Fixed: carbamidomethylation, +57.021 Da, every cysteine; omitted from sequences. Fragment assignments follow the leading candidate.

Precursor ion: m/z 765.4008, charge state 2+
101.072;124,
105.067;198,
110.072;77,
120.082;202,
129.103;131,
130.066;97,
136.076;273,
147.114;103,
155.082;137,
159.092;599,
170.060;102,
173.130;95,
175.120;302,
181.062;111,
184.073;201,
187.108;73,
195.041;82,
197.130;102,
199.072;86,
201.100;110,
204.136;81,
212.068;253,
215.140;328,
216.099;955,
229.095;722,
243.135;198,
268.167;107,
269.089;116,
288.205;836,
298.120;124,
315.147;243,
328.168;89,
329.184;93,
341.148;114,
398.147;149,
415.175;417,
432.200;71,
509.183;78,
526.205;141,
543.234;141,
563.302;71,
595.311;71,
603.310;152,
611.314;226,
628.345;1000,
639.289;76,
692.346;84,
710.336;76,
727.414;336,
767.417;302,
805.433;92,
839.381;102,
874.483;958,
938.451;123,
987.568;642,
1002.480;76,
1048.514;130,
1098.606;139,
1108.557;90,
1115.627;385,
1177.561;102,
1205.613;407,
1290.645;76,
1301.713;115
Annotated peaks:
101.072  imm(Q)
120.082  imm(F)
159.092  imm(W)
175.120  y1
197.130  internal VP
201.100  a2
212.068  b2-NH3
229.095  b2
288.205  y2
315.147  internal WQ
341.148  internal PQD
398.147  b3-NH3
415.175  b3
526.205  b4-NH3
543.234  b4
611.314  y5-NH3
628.345  y5
639.289  b5-NH3
727.414  y6
874.483  y7
987.568  y8
1098.606  y9-NH3
1115.627  y9
1301.713  y10
Proposed peptide: NNWQIFVPQDLR
Reliability: 99%
Also possible: none
Modifications: none
Chemical formula: C70H104N20O19
Calculated mass: 1528.7787 Da

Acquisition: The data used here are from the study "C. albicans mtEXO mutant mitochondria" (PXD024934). Origin (species): Candida albicans. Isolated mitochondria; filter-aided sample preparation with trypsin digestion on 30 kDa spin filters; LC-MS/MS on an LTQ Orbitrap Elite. Sample conditions: material: isolated mitochondria; extract: FASP trypsin digest. Cleaved with trypsin. The measurements used LTQ Orbitrap Elite as the mass spectrometer and HCD for fragmentation.